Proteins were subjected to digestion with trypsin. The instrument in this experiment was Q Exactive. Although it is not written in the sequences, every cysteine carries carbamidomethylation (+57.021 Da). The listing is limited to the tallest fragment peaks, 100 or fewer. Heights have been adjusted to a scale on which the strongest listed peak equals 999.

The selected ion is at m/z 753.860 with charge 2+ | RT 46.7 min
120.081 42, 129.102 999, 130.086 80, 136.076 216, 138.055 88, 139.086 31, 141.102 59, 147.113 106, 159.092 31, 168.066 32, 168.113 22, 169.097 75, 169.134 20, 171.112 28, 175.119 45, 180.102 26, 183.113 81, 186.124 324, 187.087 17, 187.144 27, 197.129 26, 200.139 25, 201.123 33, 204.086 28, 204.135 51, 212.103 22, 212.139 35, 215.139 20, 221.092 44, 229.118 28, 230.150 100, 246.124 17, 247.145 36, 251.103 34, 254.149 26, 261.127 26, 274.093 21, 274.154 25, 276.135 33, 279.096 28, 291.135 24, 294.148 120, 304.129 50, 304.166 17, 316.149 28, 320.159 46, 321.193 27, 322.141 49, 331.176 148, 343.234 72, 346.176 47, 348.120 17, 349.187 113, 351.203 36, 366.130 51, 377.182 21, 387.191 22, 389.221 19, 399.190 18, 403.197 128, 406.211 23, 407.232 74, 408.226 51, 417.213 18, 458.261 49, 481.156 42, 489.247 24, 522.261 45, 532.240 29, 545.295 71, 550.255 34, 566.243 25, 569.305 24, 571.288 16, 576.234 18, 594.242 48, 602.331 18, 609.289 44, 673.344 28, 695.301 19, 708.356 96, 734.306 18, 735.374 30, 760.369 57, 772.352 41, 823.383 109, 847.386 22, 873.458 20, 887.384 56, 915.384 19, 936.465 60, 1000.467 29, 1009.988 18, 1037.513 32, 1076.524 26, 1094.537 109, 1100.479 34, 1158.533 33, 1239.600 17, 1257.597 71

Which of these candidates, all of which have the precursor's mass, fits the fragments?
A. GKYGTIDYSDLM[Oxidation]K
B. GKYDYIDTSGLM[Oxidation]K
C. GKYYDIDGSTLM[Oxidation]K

The answer is A, GKYGTIDYSDLM[Oxidation]K. Match counts for b and y ions: 14 for A, 8 for B and 7 for C.

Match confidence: almost certain
Identified fragments: 129.102: y1-H2O, 130.086: y1-NH3, 136.076: immonium Y, 147.113: y1, 168.113: b2-H2O, 169.097: b2-NH3, 186.124: b2, 230.150: y2-CH4SO, 294.148: y2, 304.129: internal-YGT-H2O, 316.149: internal-SDL, 321.193: a3, 322.141: internal-YGT, 331.176: b3-H2O, 343.234: y3-CH4SO, 348.120: internal-DYS-H2O, 349.187: b3, 366.130: internal-DYS, 389.221: y3-H2O, 406.211: b4, 407.232: y3, 458.261: y4-CH4SO, 481.156: internal-DYSD, 489.247: b5-H2O, 522.261: y4, 545.295: y5-CH4SO, 602.331: b6-H2O, 609.289: y5, 708.356: y6-CH4SO, 735.374: b7, 772.352: y6, 823.383: y7-CH4SO, 887.384: y7, 936.465: y8-CH4SO, 1000.467: y8, 1037.513: y9-CH4SO, 1094.537: y10-CH4SO, 1100.479: b10, 1158.533: y10, 1257.597: y11-CH4SO